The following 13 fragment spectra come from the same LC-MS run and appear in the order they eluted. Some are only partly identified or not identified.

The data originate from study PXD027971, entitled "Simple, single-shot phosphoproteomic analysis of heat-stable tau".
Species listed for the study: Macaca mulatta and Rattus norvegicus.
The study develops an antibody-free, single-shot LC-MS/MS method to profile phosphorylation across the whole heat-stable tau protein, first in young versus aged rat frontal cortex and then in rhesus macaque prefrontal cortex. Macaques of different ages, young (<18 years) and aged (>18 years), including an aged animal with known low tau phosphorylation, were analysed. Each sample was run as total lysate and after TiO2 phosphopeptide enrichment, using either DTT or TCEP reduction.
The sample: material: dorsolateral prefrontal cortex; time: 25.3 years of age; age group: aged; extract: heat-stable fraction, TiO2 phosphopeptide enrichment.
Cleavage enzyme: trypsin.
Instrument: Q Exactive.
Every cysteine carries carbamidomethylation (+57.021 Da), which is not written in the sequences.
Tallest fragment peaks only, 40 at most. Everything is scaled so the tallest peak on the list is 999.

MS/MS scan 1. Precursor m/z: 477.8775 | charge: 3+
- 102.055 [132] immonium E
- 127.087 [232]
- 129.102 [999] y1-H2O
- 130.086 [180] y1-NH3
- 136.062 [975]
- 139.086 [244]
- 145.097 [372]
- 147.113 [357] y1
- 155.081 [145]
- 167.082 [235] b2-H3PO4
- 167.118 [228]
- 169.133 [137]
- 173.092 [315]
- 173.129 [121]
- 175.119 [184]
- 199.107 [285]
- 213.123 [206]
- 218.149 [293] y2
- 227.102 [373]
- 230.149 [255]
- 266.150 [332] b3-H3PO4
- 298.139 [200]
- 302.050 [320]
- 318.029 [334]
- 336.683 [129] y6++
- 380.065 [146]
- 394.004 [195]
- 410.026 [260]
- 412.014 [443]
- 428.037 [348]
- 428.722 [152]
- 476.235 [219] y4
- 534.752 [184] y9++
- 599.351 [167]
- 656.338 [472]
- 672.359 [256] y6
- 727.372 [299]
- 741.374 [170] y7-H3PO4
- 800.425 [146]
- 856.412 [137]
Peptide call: S[Phospho]PVTKS[Phospho]PVEEAK
Confidence: high, 95%
Next best: S[Phospho]PVT[Phospho]KSPVEEAK (very low, 5%)
Too few site-determining ions to place the modification firmly.
Chemical formula: C55H96N14O26P2

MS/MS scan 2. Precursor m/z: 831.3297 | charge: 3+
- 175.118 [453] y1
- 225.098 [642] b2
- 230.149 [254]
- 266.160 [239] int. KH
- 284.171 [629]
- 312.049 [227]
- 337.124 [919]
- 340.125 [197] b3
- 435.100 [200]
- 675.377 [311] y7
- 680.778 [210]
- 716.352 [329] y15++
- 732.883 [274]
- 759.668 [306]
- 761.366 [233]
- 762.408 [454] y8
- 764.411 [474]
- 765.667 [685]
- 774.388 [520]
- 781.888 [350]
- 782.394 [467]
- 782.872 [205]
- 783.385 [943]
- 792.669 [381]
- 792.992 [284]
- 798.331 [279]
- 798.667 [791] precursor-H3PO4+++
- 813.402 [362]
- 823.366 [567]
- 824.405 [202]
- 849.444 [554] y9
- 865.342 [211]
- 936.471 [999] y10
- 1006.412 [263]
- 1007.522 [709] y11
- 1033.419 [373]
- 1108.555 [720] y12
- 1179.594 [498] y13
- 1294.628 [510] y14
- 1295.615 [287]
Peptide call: HSDS[Phospho]GS[Phospho]DSKHDATASSSSAAATVR
Confidence: low, 40%
Next best: HSDS[Phospho]GSDS[Phospho]KHDATASSSSAAATVR (very low, 35%); HSDSGS[Phospho]DS[Phospho]KHDATASSSSAAATVR (very low, 25%)
Too few site-determining ions to place the modification firmly.

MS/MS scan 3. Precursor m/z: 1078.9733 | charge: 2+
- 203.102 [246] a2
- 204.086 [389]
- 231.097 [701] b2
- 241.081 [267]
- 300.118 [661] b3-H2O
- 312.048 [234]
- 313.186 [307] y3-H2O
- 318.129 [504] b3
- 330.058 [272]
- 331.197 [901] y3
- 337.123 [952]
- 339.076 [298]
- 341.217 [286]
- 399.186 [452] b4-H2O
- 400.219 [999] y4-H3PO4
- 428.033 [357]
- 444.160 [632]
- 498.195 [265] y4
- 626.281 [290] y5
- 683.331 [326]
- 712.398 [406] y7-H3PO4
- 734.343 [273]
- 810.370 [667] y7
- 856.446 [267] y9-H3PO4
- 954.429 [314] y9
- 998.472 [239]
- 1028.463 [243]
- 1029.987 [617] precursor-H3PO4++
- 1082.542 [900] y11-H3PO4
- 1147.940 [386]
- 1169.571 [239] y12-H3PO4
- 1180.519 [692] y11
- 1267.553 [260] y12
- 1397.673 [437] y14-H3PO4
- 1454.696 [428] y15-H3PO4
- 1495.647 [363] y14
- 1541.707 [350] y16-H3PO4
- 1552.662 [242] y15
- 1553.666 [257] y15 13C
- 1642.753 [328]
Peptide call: TESVTSGPMSPEGSPSKS[Phospho]PSK
Confidence: high, 95%
Next best: none in contention
Chemical formula: C85H142N23O38PS
Source protein: Adducin 2 (ADD2, F7CGX1)

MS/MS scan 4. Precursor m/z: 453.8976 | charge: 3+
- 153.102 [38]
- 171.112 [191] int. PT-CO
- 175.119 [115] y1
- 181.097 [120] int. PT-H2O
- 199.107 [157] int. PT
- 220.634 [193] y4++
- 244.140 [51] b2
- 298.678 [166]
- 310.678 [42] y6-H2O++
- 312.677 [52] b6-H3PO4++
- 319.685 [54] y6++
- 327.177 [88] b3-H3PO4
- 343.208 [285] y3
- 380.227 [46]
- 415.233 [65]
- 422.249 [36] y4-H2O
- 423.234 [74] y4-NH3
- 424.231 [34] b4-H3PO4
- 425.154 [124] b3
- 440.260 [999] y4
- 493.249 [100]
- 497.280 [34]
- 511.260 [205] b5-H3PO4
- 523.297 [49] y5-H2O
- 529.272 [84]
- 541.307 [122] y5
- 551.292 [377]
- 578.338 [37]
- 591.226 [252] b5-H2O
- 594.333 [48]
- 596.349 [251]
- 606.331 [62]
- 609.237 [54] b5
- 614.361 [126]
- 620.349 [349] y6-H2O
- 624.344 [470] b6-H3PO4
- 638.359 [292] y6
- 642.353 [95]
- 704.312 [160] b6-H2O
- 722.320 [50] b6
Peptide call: SRT[Phospho]PSLPTPPAR
Confidence: high, 95%
Next best: none in contention
Chemical formula: C55H95N18O20P
Source protein: Microtubule-associated protein tau (MAPT, P57786)

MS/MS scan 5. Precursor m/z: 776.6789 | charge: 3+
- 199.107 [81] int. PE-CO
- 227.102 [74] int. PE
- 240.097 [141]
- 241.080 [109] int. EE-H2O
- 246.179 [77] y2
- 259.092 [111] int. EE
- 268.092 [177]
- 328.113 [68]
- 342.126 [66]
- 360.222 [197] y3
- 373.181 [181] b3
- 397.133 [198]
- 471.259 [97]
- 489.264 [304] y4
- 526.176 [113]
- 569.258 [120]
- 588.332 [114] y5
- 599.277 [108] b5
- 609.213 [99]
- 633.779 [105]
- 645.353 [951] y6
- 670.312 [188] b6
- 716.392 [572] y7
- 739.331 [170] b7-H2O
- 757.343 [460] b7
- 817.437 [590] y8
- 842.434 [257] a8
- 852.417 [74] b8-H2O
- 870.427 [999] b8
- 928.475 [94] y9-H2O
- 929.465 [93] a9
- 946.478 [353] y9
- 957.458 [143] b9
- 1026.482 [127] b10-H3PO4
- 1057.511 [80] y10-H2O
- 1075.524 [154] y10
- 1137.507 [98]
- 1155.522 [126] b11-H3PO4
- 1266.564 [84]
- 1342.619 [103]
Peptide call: SERPEASLSS[Phospho]EEETAGVENVK
Confidence: high, 95%
Next best: none in contention
Chemical formula: C91H151N26O43P
Source protein: Protein tyrosine phosphatase receptor type N2 (PTPRN2, F6UWH5)

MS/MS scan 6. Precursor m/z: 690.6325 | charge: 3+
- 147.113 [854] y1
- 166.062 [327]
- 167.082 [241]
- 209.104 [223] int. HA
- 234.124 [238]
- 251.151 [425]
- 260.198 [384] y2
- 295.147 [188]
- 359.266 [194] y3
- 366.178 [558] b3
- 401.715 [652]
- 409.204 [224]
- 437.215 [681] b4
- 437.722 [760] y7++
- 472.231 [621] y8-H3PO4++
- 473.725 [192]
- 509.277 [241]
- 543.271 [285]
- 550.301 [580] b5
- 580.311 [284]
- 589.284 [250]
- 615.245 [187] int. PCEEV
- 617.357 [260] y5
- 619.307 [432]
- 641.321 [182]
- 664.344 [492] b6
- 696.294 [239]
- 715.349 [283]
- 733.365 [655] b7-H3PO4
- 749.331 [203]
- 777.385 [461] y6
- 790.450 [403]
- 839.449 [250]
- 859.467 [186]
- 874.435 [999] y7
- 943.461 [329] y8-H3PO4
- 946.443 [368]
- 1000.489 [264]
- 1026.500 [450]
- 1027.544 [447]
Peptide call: LDHALNS[Phospho]PTS[Phospho]PCEEVIK
Confidence: high, 85%
Next best: none in contention
Chemical formula: C81H134N22O35P2S
Source protein: Phytanoyl-CoA 2-hydroxylase interacting protein like (PHYHIPL, H9EM71)

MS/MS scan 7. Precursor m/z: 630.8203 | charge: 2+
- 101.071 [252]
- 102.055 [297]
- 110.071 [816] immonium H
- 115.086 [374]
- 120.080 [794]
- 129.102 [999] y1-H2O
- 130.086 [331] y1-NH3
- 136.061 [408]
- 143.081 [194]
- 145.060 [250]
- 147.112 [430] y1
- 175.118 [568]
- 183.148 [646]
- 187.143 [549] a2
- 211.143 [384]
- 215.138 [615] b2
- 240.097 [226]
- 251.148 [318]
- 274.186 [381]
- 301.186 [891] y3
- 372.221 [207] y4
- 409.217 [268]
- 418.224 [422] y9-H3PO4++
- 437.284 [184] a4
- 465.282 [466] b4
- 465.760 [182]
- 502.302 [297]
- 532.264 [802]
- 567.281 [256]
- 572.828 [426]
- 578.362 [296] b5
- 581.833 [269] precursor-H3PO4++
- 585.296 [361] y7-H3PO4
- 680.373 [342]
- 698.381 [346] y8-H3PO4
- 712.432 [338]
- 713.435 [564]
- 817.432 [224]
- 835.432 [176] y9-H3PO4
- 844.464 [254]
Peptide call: TLLHLGSS[Phospho]APGK
Confidence: low, 50%
Next best: TLLHLGS[Phospho]SAPGK (low, 50%)
Too few site-determining ions to place the modification firmly.
Source protein: Centrosomal protein of 170 kDa (CEP170, H9G2K0)

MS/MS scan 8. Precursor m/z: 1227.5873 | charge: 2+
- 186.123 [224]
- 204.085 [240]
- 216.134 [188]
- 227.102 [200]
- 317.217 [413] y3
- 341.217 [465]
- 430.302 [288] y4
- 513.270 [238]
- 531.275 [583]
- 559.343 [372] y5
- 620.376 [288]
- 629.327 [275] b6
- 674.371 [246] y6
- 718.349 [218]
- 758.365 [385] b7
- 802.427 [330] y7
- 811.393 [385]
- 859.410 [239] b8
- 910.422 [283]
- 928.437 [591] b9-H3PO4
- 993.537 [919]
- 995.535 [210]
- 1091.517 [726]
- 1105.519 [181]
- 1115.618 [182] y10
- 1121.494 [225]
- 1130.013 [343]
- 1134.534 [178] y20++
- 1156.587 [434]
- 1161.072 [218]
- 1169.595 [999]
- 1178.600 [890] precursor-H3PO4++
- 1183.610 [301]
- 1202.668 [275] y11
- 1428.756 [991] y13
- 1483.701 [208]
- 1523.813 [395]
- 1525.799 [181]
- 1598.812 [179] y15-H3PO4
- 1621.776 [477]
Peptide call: ADEGKKETS[Phospho]PESSLIQDEIAVK
Confidence: very high, 98%
Next best: none in contention
Chemical formula: C100H169N26O43P

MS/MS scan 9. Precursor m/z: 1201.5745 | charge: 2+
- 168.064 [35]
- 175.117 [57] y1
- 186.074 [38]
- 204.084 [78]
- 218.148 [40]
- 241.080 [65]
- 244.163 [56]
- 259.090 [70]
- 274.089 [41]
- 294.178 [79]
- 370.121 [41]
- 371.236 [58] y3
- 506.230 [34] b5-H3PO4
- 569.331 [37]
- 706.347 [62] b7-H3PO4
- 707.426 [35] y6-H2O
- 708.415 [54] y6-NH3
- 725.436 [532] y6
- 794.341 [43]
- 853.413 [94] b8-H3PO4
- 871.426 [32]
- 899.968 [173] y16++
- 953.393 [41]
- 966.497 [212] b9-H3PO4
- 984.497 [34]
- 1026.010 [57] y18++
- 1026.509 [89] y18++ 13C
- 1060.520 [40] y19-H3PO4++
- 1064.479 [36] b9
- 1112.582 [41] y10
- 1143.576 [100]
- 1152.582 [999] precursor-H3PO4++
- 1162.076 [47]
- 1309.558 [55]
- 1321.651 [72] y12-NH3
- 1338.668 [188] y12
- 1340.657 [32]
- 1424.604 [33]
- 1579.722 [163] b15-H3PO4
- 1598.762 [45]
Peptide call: ALS[Phospho]HDSIFIPESGQDPTRPVR
Confidence: very high, 99%
Next best: none in contention
Chemical formula: C101H161N30O36P

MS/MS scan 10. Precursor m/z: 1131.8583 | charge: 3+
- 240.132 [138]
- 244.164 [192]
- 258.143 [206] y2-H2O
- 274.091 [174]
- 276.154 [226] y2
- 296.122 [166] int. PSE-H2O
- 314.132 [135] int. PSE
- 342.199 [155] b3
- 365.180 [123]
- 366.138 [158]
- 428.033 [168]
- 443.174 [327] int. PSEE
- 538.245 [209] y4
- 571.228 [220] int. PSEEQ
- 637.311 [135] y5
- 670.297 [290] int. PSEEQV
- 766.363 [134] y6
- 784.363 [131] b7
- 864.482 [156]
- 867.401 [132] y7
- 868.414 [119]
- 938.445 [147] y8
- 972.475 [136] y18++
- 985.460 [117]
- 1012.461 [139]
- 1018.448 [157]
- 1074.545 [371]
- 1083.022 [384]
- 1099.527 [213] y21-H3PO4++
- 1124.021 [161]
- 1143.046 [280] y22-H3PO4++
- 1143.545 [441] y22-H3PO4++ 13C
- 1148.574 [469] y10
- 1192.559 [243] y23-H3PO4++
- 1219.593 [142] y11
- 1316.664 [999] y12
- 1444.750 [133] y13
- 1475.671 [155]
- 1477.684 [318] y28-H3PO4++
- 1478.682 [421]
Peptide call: VELPSEEQVSGS[Phospho]QGPSEEKPAPLATEVFDEK
Confidence: low, 50%
Next best: VELPSEEQVSGSQGPS[Phospho]EEKPAPLATEVFDEK (very low, 30%); VELPSEEQVS[Phospho]GSQGPSEEKPAPLATEVFDEK (very low, 10%)
Too few site-determining ions to place the modification firmly.

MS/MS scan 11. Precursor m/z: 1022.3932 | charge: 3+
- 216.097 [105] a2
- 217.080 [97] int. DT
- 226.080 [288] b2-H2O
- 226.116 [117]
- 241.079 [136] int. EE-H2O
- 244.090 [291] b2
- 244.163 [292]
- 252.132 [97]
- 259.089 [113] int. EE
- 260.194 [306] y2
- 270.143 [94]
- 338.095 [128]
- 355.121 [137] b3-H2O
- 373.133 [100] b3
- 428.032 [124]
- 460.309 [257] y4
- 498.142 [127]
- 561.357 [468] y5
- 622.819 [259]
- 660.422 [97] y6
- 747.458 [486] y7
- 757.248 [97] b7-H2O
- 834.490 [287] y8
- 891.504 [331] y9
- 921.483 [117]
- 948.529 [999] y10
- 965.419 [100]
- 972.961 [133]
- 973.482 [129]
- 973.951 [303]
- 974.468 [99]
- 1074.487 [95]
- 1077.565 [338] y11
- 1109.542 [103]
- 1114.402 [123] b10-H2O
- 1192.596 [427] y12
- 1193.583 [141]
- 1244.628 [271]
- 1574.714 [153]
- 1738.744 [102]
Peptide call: ENEEGDTGNWYS[Phospho]S[Phospho]DEDEGGSSVTSILK
Confidence: very low, 35%
Next best: ENEEGDT[Phospho]GNWYS[Phospho]SDEDEGGSSVTSILK (very low, 15%); ENEEGDT[Phospho]GNWYSS[Phospho]DEDEGGSSVTSILK (very low, 15%); ENEEGDTGNWY[Phospho]SS[Phospho]DEDEGGSSVTSILK (very low, 10%)
Too few site-determining ions to place the modification firmly.

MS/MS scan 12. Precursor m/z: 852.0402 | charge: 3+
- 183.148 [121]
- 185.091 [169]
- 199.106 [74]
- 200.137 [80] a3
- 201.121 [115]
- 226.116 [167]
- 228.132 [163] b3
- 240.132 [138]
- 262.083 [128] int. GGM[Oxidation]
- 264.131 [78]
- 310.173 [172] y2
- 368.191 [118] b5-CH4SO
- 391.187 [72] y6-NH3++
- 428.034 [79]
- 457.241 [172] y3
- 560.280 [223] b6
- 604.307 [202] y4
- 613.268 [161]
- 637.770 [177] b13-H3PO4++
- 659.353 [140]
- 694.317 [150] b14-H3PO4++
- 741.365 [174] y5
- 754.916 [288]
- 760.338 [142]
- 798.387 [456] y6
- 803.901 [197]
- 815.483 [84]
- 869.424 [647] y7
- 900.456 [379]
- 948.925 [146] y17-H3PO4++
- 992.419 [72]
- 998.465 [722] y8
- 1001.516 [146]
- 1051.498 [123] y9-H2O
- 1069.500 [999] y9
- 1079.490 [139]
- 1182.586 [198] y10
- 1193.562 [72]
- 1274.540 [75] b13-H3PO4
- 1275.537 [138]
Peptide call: GIGGM[Oxidation]KPS[Phospho]MSDTNLAEAGHFFYK
Confidence: low, 45%
Next best: GIGGM[Oxidation]KPSMS[Phospho]DTNLAEAGHFFYK (low, 45%); GIGGM[Oxidation]KPSMSDT[Phospho]NLAEAGHFFYK (very low, 5%)
Too few site-determining ions to place the modification firmly.

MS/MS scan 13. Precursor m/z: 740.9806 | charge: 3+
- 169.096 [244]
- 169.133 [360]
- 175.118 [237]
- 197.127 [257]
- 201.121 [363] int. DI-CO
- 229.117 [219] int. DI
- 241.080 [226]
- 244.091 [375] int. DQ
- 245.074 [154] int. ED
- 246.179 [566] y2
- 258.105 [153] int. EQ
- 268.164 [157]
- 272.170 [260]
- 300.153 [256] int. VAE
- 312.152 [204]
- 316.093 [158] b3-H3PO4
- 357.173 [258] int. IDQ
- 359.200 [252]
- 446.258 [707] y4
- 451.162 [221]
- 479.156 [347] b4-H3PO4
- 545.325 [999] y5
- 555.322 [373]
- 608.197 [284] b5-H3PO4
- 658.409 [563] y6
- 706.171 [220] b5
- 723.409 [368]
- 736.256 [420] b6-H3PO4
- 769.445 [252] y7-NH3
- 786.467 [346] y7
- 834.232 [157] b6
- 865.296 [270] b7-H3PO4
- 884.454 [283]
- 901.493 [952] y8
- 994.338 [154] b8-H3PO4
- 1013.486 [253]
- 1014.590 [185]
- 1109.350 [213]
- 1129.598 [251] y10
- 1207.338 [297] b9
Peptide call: MDS[Phospho]YEQEEDIDQIVAEVK
Confidence: very high, 99%
Next best: none in contention
Chemical formula: C90H142N21O40PS